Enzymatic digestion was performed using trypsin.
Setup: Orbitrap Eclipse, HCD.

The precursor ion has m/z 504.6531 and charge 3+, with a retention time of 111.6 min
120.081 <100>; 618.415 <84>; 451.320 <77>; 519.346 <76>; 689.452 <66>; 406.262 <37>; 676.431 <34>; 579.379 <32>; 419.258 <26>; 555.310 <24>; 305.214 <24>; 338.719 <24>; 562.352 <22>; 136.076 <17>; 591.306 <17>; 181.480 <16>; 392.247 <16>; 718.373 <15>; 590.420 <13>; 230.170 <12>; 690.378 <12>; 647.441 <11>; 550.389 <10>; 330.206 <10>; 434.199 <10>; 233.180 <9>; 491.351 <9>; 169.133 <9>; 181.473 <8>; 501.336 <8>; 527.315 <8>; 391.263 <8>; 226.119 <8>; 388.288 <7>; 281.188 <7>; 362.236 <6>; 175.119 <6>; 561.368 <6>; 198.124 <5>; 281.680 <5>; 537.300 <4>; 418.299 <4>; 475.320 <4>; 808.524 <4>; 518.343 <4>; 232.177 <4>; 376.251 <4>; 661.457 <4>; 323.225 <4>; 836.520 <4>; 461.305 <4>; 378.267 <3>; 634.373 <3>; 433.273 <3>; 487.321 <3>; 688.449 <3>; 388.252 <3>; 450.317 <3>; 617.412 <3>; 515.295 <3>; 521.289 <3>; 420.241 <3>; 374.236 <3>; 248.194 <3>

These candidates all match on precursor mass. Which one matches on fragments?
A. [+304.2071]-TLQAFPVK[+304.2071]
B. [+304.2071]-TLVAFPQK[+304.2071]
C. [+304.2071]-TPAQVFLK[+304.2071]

It's B: [+304.2071]-TLVAFPQK[+304.2071]. b and y ions with a match: 6 for A, 9 for B and 2 for C.

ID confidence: firm
Interpreted peaks: 120.081 -> immonium F, 198.124 -> int PQ-CO, 226.119 -> int PQ, 281.680 -> y(2)-NH3++, 305.214 -> intact tag, 330.206 -> y(3)-NH3++, 338.719 -> y(3)++, 378.267 -> a(1), 406.262 -> b(1), 451.320 -> y(1), 491.351 -> a(2), 501.336 -> b(2)-H2O, 519.346 -> b(2), 561.368 -> y(2)-H2O, 562.352 -> y(2)-NH3, 579.379 -> y(2), 590.420 -> a(3), 618.415 -> b(3), 661.457 -> a(4), 676.431 -> y(3), 689.452 -> b(4), 808.524 -> a(5), 836.520 -> b(5)